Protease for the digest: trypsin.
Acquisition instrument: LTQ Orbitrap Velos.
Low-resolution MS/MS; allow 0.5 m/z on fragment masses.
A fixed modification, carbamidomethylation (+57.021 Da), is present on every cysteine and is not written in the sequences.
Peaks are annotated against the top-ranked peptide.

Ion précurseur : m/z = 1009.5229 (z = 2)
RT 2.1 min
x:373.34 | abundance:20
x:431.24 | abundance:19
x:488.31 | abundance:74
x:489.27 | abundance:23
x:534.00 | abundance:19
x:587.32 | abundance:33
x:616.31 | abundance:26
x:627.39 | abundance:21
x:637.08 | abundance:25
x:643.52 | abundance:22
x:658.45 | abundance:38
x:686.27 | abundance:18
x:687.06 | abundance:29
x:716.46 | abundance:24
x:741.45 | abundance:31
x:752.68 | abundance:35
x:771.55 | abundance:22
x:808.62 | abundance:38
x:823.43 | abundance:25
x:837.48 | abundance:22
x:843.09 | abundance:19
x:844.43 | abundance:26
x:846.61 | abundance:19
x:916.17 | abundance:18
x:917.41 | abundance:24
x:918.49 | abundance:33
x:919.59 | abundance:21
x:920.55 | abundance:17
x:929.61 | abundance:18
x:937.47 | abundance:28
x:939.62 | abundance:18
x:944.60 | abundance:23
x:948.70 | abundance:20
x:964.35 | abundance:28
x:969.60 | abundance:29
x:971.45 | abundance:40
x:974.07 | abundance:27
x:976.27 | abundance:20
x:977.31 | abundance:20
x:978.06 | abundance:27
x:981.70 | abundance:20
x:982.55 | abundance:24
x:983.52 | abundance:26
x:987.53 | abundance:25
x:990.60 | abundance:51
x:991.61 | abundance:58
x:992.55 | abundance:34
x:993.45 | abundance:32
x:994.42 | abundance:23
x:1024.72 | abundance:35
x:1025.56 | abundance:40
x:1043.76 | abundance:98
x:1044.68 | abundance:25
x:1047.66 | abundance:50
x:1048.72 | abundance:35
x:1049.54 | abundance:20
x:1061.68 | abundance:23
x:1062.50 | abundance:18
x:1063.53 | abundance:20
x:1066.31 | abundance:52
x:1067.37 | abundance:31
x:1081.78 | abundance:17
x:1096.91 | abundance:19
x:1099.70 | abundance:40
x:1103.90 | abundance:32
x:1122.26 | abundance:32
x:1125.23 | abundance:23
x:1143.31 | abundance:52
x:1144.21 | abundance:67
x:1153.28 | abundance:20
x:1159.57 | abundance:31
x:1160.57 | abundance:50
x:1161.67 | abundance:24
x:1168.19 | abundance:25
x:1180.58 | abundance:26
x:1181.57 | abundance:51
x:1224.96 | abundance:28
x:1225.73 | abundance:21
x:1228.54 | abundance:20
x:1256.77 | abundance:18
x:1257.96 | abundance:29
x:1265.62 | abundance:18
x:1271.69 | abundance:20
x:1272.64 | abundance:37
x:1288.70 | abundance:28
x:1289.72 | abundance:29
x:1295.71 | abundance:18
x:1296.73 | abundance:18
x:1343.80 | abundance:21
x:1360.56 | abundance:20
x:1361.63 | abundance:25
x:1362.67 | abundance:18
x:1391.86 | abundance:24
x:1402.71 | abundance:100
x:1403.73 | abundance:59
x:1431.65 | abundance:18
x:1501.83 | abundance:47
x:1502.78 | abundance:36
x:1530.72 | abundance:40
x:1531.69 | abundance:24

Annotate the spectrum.
373.34	y3
488.31	y4
489.27	y4 iso1
587.32	y5
616.31	b6
658.45	y6
771.55	y7
918.49	y8
919.59	y8 iso1
971.45	b9
1047.66	y9
1048.72	y9 iso1
1160.57	y10
1161.67	y10 iso1
1271.69	y11-NH3
1288.70	y11
1360.56	b12
1402.71	y12
1403.73	y12 iso1
1431.65	b13
1501.83	y13
1502.78	y13 iso1
1530.72	b14
1531.69	b14 iso1

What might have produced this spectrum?
* SSNEVVNQLEM(+15.99)LAVDLLK, confident

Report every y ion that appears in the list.
y3, y4, y5, y6, y7, y8, y9, y10, y11, y12 and y13.

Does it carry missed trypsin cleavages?
No.